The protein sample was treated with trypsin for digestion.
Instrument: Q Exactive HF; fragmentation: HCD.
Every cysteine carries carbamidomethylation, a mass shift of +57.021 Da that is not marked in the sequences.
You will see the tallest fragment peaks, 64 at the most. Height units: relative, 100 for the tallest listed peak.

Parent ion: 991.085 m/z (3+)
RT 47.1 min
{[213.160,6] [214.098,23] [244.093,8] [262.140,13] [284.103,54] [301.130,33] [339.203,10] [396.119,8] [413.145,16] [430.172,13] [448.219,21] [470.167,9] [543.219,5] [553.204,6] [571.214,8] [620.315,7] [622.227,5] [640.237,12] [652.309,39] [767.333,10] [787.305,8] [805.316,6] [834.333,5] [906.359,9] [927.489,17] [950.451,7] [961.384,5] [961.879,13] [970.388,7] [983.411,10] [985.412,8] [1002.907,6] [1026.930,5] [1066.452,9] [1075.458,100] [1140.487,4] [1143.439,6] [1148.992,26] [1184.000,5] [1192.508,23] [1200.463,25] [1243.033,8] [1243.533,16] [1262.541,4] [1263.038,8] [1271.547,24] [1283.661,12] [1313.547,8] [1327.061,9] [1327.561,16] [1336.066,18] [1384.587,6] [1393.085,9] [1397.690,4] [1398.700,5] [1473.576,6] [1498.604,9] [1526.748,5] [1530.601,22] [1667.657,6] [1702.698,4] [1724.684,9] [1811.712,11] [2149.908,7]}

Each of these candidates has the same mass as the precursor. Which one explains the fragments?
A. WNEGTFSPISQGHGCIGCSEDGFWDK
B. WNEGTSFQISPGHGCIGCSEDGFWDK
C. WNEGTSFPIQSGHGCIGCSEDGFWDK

Option: C; peptide: WNEGTSFPIQSGHGCIGCSEDGFWDK. Ion matches (b and y): 25 for A, 24 for B and 27 for C.

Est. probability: 0.99
Matched peaks: {"internal NE": 244.09, "y2": 262.14, "b2-NH3": 284.10, "b2": 301.13, "internal PIQ": 339.20, "b3-NH3": 413.15, "b3": 430.17, "y3": 448.22, "b4-NH3": 470.17, "b5-NH3": 571.21, "internal PIQSGH": 620.32, "y5": 652.31, "y6": 767.33, "b7-NH3": 805.32, "y14++": 834.33, "y16++": 906.36, "y17-H2O++": 961.38, "y17-NH3++": 961.88, "y17++": 970.39, "y8": 983.41, "precursor-NH3+++": 985.41, "y18++": 1026.93, "y19-H2O++": 1066.45, "y19++": 1075.46, "y20-NH3++": 1140.49, "y9": 1143.44, "y20++": 1148.99, "y21-NH3++": 1184.00, "y21++": 1192.51, "y10": 1200.46, "y22++": 1243.03, "y22++ iso1": 1243.53, "y23-NH3++": 1263.04, "y23++": 1271.55, "y11": 1313.55, "y24-H2O++": 1327.06, "y24-NH3++": 1327.56, "y24++": 1336.07, "y25++": 1393.09, "y12": 1473.58, "y13": 1530.60, "y14": 1667.66, "y15": 1724.68, "y16": 1811.71, "y19": 2149.91}